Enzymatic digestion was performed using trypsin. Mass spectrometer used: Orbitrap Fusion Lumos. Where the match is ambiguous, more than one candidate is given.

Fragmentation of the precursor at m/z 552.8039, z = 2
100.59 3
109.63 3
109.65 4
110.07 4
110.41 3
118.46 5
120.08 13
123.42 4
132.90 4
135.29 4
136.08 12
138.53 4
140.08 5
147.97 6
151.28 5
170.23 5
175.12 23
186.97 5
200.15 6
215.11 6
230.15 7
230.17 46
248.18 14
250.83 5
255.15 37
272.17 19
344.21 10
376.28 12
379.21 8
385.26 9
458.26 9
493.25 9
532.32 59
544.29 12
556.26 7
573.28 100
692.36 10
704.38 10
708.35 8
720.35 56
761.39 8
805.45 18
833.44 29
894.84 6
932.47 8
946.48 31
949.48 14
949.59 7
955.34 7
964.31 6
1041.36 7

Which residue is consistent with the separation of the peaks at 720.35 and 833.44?
The distance between the peaks is 113.09, which fits the residue mass of leucine or isoleucine (L/I), 113.08.

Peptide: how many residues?
7 amino acid residues.

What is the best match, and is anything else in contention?
* [TMT6plex]-NNDFLPR - very high

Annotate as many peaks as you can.
120.08: imm F, 175.12: y1, 230.17: tag ion, 255.15: y2-NH3, 272.17: y2, 344.21: b1, 385.26: y3, 458.26: b2, 532.32: y4, 544.29: precursor-NH3 2+, 556.26: b3-NH3, 573.28: b3, 692.36: a4, 720.35: b4, 761.39: y6, 805.45: a5, 833.44: b5